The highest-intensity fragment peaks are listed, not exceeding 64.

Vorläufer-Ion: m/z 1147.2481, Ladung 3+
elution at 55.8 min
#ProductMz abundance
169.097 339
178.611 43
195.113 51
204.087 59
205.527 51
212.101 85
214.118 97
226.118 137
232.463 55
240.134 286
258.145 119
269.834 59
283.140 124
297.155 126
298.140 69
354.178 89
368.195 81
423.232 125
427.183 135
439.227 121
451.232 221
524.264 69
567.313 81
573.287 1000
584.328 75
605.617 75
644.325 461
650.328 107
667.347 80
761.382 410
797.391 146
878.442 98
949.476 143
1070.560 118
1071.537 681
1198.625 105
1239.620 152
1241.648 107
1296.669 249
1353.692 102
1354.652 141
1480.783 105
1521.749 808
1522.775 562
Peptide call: VNIGSLIC[+57.0215]NVGAGGPAPAAGAAPAGGPAPSTAAAPAEEK
Confidence in the match: fairly high
Mods: carbamidomethylation on C8
Error: +0.7 ppm
Backbone bonds with an ion: 8 of 38
From protein: Large ribosomal subunit protein P1 (RPLP1, P05386)
Residues: 54-92
Order taken from the database: V1-N2, I3-V10, G11-A12, G13-A22, P23-G26, P27-A28, P29-A33, P35-K39
Fragment ions: internal PA = 169.097, internal GGP = 212.101, b2 = 214.118, internal GPA = 226.118, internal APA = 240.134, y2-H2O = 258.145, internal AGGP = 283.140, internal PAAG = 297.155, internal PAE = 298.140, internal PAAGA = 368.195, internal PAEE = 427.183, internal PAAGAA = 439.227, internal PAGGPA = 451.232, b6-NH3 = 567.313, y5 = 573.287, y6 = 644.325, y17++ = 761.382, b10 = 1070.560, y11 = 1071.537, b12 = 1198.625, y13 = 1239.620, y17 = 1521.749

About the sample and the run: Sample: Homo sapiens. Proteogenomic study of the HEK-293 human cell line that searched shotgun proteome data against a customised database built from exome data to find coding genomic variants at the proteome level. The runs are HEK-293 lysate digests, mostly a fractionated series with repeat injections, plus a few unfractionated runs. Conditions of this sample: strain: HEK-293; material: cells; method: Q Exactive shotgun LC-MS/MS. Fragmentation was done with HCD.